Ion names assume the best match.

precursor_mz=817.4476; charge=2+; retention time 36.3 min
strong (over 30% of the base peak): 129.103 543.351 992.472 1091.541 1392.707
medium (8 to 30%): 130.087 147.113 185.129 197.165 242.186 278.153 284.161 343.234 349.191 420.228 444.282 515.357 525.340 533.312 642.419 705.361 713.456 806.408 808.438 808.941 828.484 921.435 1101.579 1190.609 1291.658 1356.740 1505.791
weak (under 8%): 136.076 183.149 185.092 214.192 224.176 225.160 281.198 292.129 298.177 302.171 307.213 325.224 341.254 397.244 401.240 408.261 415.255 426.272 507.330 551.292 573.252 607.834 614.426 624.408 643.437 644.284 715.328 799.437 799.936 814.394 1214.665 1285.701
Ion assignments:
147.113,y1 +K
278.153,y2 +M
349.191,y3 +A
420.228,y4 +A
533.312,y5 +I
705.361,y7 +GD
806.408,y8 +T
921.435,y9 +D
992.472,y10 +A
1091.541,y11 +V
1190.609,y12 +V
1291.658,y13 +T
1392.707,y14 +T
1505.791,y15 +L
242.186,b2 +KL
343.234,b3 +T
444.282,b4 +T
543.351,b5 +V
642.419,b6 +V
713.456,b7 +A
828.484,b8 +D
1101.579,b11 +TGD
551.292,b11²⁺
1214.665,b12 +I
607.834,b12²⁺
1285.701,b13 +A
1356.740,b14 +A
129.103,y1-H2O
130.087,y1-NH3
224.176,b2-H2O
225.160,b2-NH3
325.224,b3-H2O
426.272,b4-H2O
525.340,b5-H2O
624.408,b6-H2O
214.192,a2
515.357,a5
614.426,a6
808.438,p-H2O²⁺
185.129,internal IA
284.161,internal TTV-H2O
302.171,internal TTV
401.240,internal TTVV
415.255,internal LTTV
808.941,p-H2O²⁺ iso1
Suggested sequence: KLTTVVADTGDIAAMK
P(correct): 99%
Mass error: +3.1 ppm | Explained intensity: 89% | Bonds covered: 14 of 15 | Taxon: Photorhabdus laumondii | Observed mass: 1632.881 Da

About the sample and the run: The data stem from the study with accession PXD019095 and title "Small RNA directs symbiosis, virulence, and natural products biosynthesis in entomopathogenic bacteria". Sample species: Photorhabdus laumondii. Digestion: trypsin. Spectrometer: Q Exactive.